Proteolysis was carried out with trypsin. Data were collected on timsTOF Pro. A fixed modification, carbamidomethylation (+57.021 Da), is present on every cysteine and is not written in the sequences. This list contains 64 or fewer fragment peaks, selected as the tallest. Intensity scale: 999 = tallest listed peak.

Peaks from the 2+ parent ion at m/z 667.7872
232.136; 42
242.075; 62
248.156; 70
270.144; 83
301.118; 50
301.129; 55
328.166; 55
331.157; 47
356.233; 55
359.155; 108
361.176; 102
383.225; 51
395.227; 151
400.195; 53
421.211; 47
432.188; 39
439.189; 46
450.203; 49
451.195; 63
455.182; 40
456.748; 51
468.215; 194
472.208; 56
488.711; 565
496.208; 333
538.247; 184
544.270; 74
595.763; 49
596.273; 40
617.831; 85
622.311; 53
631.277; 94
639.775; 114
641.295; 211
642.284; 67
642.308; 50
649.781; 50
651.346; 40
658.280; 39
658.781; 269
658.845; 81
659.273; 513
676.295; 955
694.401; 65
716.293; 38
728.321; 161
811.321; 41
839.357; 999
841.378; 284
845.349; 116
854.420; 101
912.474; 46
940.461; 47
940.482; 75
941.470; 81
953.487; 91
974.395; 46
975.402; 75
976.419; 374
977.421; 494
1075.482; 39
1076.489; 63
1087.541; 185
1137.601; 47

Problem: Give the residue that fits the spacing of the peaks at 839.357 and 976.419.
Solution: Observed difference: 137.062. Matching residue: histidine (H). Residue mass: 137.059.

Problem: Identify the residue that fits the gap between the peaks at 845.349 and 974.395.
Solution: The step is 129.046; glutamate (E) has residue mass 129.043 and matches it.

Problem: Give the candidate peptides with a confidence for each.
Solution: GSDVHYWEEGR [99%]

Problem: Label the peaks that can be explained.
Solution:
839.357: y6
676.295: y5
488.711: y7++
659.273: b6
976.419: y7
496.208: b5
658.781: precursor-H2O++
468.215: a5
538.247: y8++
845.349: b7
359.155: b4
361.176: y3
631.277: a6
242.075: b3-H2O
472.208: y4-H2O
400.195: internal VHY
595.763: y9++
331.157: a4
974.395: b8
439.189: internal SDVH
232.136: y2
658.280: y5-H2O
1075.482: y8

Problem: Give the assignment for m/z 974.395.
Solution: That's b8 at m/z 974.395, in other words the first 8 residues (GSDVHYWE), charge 1+.

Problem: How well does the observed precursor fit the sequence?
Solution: A theoretical m/z of 667.7916 puts the error at -6.6 ppm.